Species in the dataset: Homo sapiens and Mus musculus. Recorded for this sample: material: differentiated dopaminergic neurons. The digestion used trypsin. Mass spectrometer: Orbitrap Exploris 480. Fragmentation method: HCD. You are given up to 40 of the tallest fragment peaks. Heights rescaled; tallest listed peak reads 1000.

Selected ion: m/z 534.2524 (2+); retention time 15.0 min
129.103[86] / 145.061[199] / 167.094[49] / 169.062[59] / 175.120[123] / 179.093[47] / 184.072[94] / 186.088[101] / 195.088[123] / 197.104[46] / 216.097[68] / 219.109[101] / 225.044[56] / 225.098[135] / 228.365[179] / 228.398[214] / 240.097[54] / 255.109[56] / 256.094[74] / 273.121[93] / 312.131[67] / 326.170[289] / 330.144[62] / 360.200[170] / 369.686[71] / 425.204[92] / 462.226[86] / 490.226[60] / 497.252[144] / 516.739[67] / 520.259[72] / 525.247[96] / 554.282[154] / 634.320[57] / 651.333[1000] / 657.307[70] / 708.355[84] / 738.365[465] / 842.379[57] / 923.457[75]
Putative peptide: GSGQSPGHGQR
Posterior probability: 0.99
Molecular formula: C41H66N18O16
Calculated monoisotopic mass: 1066.4904 Da
Precursor mass error: -0.2 ppm
Explained intensity: 69%
Bonds covered: 7 of 10
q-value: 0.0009
Protein: Hornerin (HRNR, Q86YZ3)
Organism: Homo sapiens
Precursor neutral mass: 1066.490 Da
Termini: one end was not made by the enzyme
Fragment annotation:
- b2, 145.061
- int. GH-CO, 167.094
- y1, 175.120
- b3-H2O, 184.072
- int. GQ, 186.088
- int. GH, 195.088
- int. QS, 216.097
- int. SGQ-H2O, 255.109
- int. SGQ, 273.121
- b4-H2O, 312.131
- y6++, 326.170
- b4, 330.144
- y3, 360.200
- y7++, 369.686
- y8-NH3++, 425.204
- y9++, 462.226
- y4, 497.252
- precursor-H2O++, 525.247
- y5, 554.282
- y6, 651.333
- y7, 738.365